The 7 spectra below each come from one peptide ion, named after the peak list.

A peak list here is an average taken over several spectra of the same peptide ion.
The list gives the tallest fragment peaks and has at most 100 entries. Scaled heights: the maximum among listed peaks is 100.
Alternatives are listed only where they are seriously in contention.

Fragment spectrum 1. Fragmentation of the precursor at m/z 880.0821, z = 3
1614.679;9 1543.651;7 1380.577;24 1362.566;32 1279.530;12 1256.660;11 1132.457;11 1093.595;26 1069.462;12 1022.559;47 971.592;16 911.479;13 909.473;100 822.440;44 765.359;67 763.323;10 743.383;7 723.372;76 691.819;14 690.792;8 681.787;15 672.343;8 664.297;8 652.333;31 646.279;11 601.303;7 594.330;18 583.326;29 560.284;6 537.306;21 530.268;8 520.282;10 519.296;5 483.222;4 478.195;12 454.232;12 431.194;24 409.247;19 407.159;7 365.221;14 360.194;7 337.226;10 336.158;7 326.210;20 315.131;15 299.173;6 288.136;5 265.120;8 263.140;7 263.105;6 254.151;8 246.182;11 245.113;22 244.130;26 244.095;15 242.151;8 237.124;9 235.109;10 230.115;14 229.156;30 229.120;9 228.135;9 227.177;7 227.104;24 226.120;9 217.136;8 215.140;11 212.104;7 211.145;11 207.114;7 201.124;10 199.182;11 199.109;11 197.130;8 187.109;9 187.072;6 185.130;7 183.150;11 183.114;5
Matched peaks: 246.182 = y2+ +VK, 409.247 = y3+ +Y, 537.306 = y4+ +Q, 652.333 = y5+ +D, 723.372 = y6+ +A, 822.440 = y7+ +V, 909.473 = y8+ +S, 1022.559 = y9+ +L, 1093.595 = y10+ +A, 1256.660 = y11+ +Y, 229.156 = y2-NH3+, 519.296 = y4-H2O+, 520.282 = y4-NH3+, 242.151 = internal VAA, 315.131 = internal ADQ, 336.158 = internal TYA, 407.159 = internal DQY, 431.194 = internal PAFD, 478.195 = internal ADQY, 483.222 = internal FTYA, 530.268 = internal PAFDV, 601.303 = internal PAFDVA
Match: GCPAFDVAAACAGFTYALSVADQYVK (confidence 0.90)
From protein: Beta-ketoacyl-[acyl-carrier-protein] synthase III (fabH, P0A6R0)
Protein positions: 102-127

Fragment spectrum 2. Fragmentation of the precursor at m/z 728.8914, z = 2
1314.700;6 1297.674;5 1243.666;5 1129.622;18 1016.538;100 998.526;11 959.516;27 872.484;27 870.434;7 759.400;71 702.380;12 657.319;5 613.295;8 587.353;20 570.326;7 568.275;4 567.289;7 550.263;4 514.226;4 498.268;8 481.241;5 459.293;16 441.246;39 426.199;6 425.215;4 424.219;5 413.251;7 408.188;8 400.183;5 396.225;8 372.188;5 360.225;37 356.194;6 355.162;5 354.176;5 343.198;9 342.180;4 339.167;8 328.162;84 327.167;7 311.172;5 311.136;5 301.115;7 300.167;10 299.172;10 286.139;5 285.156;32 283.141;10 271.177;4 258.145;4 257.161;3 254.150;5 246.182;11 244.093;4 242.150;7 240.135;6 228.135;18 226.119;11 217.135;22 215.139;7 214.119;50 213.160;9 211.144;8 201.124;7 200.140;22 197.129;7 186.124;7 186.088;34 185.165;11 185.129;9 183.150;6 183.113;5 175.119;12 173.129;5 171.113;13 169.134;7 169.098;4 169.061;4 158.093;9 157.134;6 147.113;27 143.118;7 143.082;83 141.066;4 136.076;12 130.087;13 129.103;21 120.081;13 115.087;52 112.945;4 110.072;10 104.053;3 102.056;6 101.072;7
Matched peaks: 147.113 = y1+ +K, 246.182 = y2+ +V, 360.225 = y3+ +N, 459.293 = y4+ +V, 587.353 = y5+ +Q, 702.380 = y6+ +D, 759.400 = y7+ +G, 872.484 = y8+ +L, 959.516 = y9+ +S, 1016.538 = y10+ +G, 1129.622 = y11+ +L, 1243.666 = y12+ +N, 1314.700 = y13+ +A, 143.082 = b1+ +[Carbamyl]-V, 214.119 = b2+ +A, 328.162 = b3+ +N, 441.246 = b4+ +L, 498.268 = b5+ +G, 870.434 = b9+, 129.103 = y1-H2O+, 130.087 = y1-NH3+, 343.198 = y3-NH3+, 570.326 = y5-NH3+, 1297.674 = y13-NH3+, 311.136 = b3-NH3+, 424.219 = b4-NH3+, 481.241 = b5-NH3+, 567.289 = b6-H2O+, 568.275 = b6-NH3+, 115.087 = a1+, 186.124 = a2+, 300.167 = a3+, 413.251 = a4+, 143.118 = internal LG-CO, 158.093 = internal AN-CO, 171.113 = internal LG, 173.129 = internal SL-CO, 183.113 = internal SL-H2O, 186.088 = internal AN, 200.140 = internal NL-CO, 201.124 = internal SL, 228.135 = internal NL, 240.135 = internal LGS-H2O, 244.093 = internal DQ, 258.145 = internal LGS, 285.156 = internal NLG, 286.139 = internal LGD, 299.172 = internal ANL, 301.115 = internal GDQ, 342.180 = internal QVN, 356.194 = internal ANLG, 372.188 = internal NLGS, 400.183 = internal GDQV, 101.072 = Q immonium
Match: [Carbamyl]-VANLGSLGDQVNVK (confidence 0.99)
From protein: Large ribosomal subunit protein bL9 (rplI, P0A7R1)
Protein positions: 9-22

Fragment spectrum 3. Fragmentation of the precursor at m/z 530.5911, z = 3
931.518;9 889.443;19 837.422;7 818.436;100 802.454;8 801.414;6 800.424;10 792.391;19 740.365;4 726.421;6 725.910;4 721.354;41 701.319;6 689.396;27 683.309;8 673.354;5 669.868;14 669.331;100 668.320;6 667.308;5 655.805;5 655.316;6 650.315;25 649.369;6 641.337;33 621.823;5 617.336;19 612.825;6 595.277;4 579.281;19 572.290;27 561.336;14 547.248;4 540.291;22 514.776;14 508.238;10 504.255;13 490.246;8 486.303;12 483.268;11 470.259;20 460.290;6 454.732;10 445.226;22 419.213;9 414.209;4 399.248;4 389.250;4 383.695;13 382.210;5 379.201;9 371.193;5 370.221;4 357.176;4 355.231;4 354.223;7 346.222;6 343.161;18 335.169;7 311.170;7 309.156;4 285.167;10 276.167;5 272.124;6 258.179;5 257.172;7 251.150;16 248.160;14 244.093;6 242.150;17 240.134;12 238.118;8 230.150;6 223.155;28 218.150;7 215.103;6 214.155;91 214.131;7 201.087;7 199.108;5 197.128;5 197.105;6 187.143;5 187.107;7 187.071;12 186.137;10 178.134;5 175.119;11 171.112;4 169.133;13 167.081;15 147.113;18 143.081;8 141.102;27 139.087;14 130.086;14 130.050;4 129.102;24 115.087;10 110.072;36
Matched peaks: 147.113 = y1+ +K, 248.160 = y2+ +T, 214.131 = b2+ +GR, 285.167 = b3+ +A, 483.268 = b5+ +PT, 540.291 = b6+ +G, 669.331 = b7+ +E, 335.169 = b7++, 383.695 = b8++ +P, 837.422 = b9+ +A, 419.213 = b9++, 454.732 = b10++ +A, 490.246 = b11++ +A, 129.102 = y1-H2O+, 130.086 = y1-NH3+, 230.150 = y2-H2O+, 197.105 = b2-NH3+, 186.137 = a2+, 257.172 = a3+, 641.337 = a7+, 240.134 = internal PAA, 272.124 = internal AAE, 311.170 = internal PAAA, 343.161 = internal AAAE, 382.210 = internal PAAAA
Match: GRAPTGEPAAAAEM[Dioxidation]TK (confidence 0.99)
From protein: 5-methyltetrahydropteroyltriglutamate--homocysteine methyltransferase (metE, P25665)
Protein positions: 102-117

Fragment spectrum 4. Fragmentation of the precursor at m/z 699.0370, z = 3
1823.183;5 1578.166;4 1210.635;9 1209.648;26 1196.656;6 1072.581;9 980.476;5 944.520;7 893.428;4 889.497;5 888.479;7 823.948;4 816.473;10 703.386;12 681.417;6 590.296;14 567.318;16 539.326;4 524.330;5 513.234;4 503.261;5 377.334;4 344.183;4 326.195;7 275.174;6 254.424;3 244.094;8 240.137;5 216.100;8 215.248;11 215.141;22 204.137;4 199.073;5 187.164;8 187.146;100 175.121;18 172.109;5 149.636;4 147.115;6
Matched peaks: 175.121 = y1+ +R, 503.261 = y5+, 590.296 = y6+ +S, 703.386 = y7+ +L, 816.473 = y8+ +L, 944.520 = y9+ +Q, 1072.581 = y10+ +Q, 1209.648 = y11+ +H, 215.141 = b2+ +TI, 344.183 = b3+ +E, 187.146 = a2+, 216.100 = internal SGA, 1210.635 = y11+ 13C
Match: TIEAGM[Carbamidomethyl]ILHQQLLSGAAER (confidence 0.95)
From protein: RNA polymerase-associated protein RapA (rapA, P60240)
Protein positions: 184-202

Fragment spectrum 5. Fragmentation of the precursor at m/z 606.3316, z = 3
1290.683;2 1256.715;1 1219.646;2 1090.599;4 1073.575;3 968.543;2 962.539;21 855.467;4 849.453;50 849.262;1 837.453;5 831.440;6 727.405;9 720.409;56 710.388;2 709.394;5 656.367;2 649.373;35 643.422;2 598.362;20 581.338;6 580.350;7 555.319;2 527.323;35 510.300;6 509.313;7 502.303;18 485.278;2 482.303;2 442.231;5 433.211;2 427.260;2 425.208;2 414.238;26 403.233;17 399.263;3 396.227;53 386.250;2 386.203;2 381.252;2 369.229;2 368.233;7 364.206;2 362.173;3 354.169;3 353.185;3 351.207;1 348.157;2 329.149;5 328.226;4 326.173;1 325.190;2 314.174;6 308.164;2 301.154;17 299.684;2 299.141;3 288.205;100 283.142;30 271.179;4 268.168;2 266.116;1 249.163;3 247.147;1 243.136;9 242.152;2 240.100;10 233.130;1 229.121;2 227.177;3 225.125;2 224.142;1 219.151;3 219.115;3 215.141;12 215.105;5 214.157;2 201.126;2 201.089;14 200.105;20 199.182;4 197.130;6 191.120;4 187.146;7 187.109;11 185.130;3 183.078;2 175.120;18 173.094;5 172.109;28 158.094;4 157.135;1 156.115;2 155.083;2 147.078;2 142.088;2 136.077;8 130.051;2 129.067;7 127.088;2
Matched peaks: 175.120 = y1+ +R, 288.205 = y2+ +L, 403.233 = y3+ +D, 502.303 = y4+ +V, 649.373 = y5+ +F, 325.190 = y5++, 720.409 = y6+ +A, 849.453 = y7+ +E, 962.539 = y8+ +L, 1090.599 = y9+ +Q, 1219.646 = y10+ +E, 1290.683 = y11+ +A, 129.067 = b1+ +[Carbamidomethyl]-A, 200.105 = b2+ +A, 301.154 = b3+ +T, 414.238 = b4+ +I, 527.323 = b5+ +L, 598.362 = b6+ +A, 727.405 = b7+ +E, 855.467 = b8+ +Q, 968.543 = b9+ +L, 158.094 = y1-NH3+, 271.179 = y2-NH3+, 386.203 = y3-NH3+, 485.278 = y4-NH3+, 831.440 = y7-H2O+, 1073.575 = y9-NH3+, 283.142 = b3-H2O+, 396.227 = b4-H2O+, 509.313 = b5-H2O+, 580.350 = b6-H2O+, 709.394 = b7-H2O+, 837.453 = b8-H2O+, 172.109 = a2+, 386.250 = a4+, 155.083 = internal AT-H2O, 157.135 = internal LA-CO, 173.094 = internal AT, 183.078 = internal AE-H2O, 185.130 = internal LA, 187.109 = internal VD-CO, 187.146 = internal TI-CO, 191.120 = internal AF-CO, 197.130 = internal TI-H2O, 199.182 = internal IL-CO, 201.089 = internal AE, 201.126 = internal DL-CO, 214.157 = internal QL-CO, 215.105 = internal VD, 215.141 = internal TI, 219.115 = internal AF, 219.151 = internal FV-CO, 225.125 = internal LE-H2O, 227.177 = internal IL, 229.121 = internal DL, 242.152 = internal QL, 243.136 = internal LE, 247.147 = internal FV, 314.174 = internal LAE, 328.226 = internal TIL, 329.149 = internal AEQ, 348.157 = internal EAF, 362.173 = internal FVD, 399.263 = internal ATIL, 427.260 = internal ILAE, 433.211 = internal AFVD, 442.231 = internal LAEQ, 710.388 = b7-H2O+ 13C
Match: [Carbamidomethyl]-AATILAEQLEAFVDLR (confidence 0.99)
From protein: DNA-directed RNA polymerase subunit alpha (rpoA, P0A7Z4)
Protein positions: 220-235

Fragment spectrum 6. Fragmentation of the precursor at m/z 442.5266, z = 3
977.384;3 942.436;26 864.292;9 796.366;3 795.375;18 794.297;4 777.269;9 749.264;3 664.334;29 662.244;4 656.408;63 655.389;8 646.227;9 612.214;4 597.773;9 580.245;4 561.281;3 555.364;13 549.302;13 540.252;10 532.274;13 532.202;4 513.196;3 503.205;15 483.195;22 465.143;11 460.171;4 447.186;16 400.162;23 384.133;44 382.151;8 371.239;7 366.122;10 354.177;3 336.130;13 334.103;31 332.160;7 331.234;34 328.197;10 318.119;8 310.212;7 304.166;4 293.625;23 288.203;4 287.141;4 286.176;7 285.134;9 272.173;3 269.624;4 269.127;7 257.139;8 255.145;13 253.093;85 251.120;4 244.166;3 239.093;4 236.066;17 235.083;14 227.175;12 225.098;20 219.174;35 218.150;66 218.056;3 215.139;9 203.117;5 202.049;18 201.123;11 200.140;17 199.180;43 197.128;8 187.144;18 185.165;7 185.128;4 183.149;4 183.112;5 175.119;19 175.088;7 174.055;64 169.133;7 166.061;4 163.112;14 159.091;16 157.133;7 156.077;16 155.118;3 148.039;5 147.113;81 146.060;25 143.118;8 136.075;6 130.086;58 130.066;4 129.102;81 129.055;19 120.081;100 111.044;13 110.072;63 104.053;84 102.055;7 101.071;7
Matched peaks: 147.113 = y1+ +K, 218.150 = y2+ +A, 331.234 = y3+ +L, 549.302 = y4+ +W[Dioxidation], 664.334 = y5+ +D, 795.375 = y6+ +M, 942.436 = y7+ +F, 540.252 = y8++ +H, 597.773 = y9++ +D, 384.133 = b3+ +MDH, 662.244 = b5+ +FM, 777.269 = b6+ +D, 129.102 = y1-H2O+, 130.086 = y1-NH3+, 200.140 = y2-H2O+, 201.123 = y2-NH3+, 532.274 = y4-NH3+, 366.122 = b3-H2O+, 513.196 = b4-H2O+, 749.264 = a6+, 400.162 = internal DHF, 447.186 = internal DW[Dioxidation]L, 465.143 = internal MDW[Dioxidation], 612.214 = internal FMDW[Dioxidation], 104.053 = M immonium, 110.072 = H immonium, 120.081 = F immonium, 159.091 = W immonium, 796.366 = y6+ 13C
Match: MDHFMDW[Dioxidation]LAK (confidence 0.99)
From protein: Formate acetyltransferase 1 (pflB, P09373)
Protein positions: 480-489

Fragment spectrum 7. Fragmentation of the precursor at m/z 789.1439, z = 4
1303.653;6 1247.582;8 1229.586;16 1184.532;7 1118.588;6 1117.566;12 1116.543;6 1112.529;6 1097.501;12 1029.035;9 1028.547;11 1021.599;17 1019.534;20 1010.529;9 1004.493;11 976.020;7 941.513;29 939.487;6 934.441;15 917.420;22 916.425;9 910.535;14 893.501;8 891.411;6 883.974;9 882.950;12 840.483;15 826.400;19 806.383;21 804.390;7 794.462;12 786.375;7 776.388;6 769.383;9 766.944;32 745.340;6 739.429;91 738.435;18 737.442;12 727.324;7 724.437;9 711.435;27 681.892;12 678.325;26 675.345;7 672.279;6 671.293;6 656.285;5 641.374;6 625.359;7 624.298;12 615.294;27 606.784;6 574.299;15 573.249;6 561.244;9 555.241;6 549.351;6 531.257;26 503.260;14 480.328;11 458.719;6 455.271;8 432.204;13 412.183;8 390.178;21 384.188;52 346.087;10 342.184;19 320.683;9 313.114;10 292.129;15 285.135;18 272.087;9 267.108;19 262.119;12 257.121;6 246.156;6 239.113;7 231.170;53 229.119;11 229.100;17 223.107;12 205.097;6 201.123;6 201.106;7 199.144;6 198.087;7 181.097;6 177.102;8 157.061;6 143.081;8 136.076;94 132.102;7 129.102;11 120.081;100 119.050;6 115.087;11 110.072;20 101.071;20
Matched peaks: 384.188 = y3+ +HEV, 531.257 = y4+ +F, 678.325 = y5+ +F, 806.383 = y6+ +Q, 934.441 = y7+ +Q, 1097.501 = y8+ +Y, 1184.532 = y9+ +S, 480.328 = b4+, 320.683 = b5++ +C[Carbamidomethyl], 739.429 = b6+ +V, 893.501 = b8+ +PG, 1021.599 = b9+ +K, 681.892 = b12++ +PML, 738.435 = b13++ +L, 766.944 = b14++ +G, 1029.035 = b19++, 229.119 = y2-H2O+, 916.425 = y7-H2O+, 917.420 = y7-NH3+, 458.719 = y7-H2O++, 1303.653 = b23-NH3++, 711.435 = a6+, 201.106 = internal PM-CO, 229.100 = internal PM, 239.113 = internal HE-CO, 257.121 = internal QQ, 267.108 = internal HE, 285.135 = internal FH, 292.129 = internal YQ, 342.184 = internal PML, 432.204 = internal FFH, 455.271 = internal PMLL, 561.244 = internal FFHE, 101.071 = Q immonium, 110.072 = H immonium, 120.081 = F immonium, 136.076 = Y immonium
Match: RPLLC[Carbamidomethyl]VPGKPMLLGF[Deamidated]SDSSYQQFFHEV (confidence 0.99)
From protein: Protein YffB (yffB, P24178)
Protein positions: 92-118

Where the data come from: Source species: Escherichia coli. Fragmentation: HCD.